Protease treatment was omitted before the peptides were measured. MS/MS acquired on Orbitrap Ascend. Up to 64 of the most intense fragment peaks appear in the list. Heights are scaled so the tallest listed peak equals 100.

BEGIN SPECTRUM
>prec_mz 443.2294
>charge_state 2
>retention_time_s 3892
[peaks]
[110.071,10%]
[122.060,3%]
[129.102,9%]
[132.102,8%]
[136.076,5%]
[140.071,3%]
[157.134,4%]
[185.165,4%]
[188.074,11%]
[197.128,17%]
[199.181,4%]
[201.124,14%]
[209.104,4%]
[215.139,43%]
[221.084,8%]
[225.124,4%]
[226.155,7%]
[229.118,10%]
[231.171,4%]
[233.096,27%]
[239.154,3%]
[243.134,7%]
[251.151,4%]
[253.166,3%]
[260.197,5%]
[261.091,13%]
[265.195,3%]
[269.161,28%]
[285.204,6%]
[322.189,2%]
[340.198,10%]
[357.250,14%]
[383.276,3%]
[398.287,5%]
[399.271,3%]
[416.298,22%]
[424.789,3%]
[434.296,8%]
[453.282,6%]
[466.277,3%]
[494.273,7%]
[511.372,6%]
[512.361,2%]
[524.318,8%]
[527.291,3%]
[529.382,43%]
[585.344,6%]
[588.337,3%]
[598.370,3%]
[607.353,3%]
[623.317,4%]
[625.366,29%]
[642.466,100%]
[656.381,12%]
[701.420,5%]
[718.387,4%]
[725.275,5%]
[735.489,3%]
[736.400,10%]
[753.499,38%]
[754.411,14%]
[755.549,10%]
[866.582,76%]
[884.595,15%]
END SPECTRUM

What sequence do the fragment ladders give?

The neutral mass of the precursor (m/z 443.2294, 2+) is 884.444 Da.

y ladder from the C-terminus, baseline water + proton = 19.018:
y1 132.102: +113.084 = L/I
y2 269.161: +137.059 = H
y3 340.198: +71.037 = A
y4 453.282: +113.084 = L/I
y5 524.318: +71.036 = A
y6 625.366: +101.048 = T
y7 754.411: +129.045 = E
Gap from the last y ion to MH+: 131.04 = M

Answer: the peptide is METALAHL, with calculated mass 884.443 Da. Caveat: nothing in these steps tells L from I.

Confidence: 99%
Assigned peaks: 110.07 [imm. H] | 132.10 [y1] | 233.10 [a2] | 251.15 [y2-H2O] | 261.09 [b2] | 269.16 [y2] | 322.19 [y3-H2O] | 340.20 [y3] | 453.28 [y4] | 524.32 [y5] | 607.35 [y6-H2O] | 625.37 [y6] | 736.40 [y7-H2O] | 754.41 [y7]